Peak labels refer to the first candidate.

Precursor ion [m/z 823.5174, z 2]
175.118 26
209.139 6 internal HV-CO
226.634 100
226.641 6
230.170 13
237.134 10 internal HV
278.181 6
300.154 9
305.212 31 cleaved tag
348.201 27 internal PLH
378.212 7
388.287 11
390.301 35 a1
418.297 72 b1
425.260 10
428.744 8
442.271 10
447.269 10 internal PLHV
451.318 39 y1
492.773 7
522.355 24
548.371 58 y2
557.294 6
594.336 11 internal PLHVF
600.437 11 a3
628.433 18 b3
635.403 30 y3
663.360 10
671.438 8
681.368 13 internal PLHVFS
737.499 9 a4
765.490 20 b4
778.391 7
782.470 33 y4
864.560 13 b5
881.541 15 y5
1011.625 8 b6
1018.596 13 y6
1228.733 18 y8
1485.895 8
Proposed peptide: (+304.21)-IPLHVFSPK(+304.21)
Match probability: 0.99
Modified residues: a TMTpro tag on the N-terminus and a TMTpro tag on K9 | Elemental formula: C67[13C]14H130N14[15N]4O17 | Theoretical neutral mass: 1645.0212 Da | Backbone bonds with an ion: 7 of 8 | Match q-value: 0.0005

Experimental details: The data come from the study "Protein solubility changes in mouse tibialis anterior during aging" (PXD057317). The sample was sourced from Mus musculus. Conditions of this sample: material: tibialis anterior muscle; fraction: 54. The proteins had been digested by trypsin. Setup: Orbitrap Exploris 480, HCD.